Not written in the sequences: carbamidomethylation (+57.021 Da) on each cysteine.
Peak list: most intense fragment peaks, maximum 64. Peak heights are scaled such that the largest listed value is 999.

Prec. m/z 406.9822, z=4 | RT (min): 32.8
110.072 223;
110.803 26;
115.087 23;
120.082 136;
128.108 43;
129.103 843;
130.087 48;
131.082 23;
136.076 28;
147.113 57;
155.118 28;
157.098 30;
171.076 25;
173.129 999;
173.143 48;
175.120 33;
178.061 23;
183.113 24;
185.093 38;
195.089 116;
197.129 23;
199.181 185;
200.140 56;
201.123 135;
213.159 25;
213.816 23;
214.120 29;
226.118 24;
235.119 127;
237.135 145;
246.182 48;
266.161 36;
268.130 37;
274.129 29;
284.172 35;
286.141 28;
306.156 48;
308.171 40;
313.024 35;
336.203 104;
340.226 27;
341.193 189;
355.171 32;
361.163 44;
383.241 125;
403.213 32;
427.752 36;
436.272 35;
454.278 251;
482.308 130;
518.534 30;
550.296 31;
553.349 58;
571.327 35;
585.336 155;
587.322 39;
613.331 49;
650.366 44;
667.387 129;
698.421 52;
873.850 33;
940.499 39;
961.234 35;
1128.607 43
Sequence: SLAKPSTSSVNVLGHK
Estimated confidence: firm
PTMs: none
Elemental formula: C70H121N21O23
Theoretical neutral mass: 1623.8944 Da
Error: +3.2 ppm
Matched intensity: 63%
Bond coverage: 9 of 15
Observed mass: 1623.900 Da
Ion assignments: 110.072 imm H | 129.103 y1-H2O | 130.087 y1-NH3 | 147.113 y1 | 157.098 PS-CO internal | 173.129 a2 | 183.113 b2-H2O | 185.093 PS internal | 195.089 GH internal | 200.140 AK internal | 201.123 b2 | 213.159 VL internal | 214.120 VN internal | 266.161 y2-H2O | 268.130 PST-H2O internal | 284.172 y2 | 286.141 PST internal | 308.171 LGH internal | 341.193 y3 | 454.278 y4 | 553.349 y5 | 613.331 y12²⁺ | 650.366 y6-NH3 | 667.387 y6 | 1128.607 y11

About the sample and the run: The biological material was derived from Homo sapiens. Protease used: trypsin. Tandem mass spectra were obtained by HCD.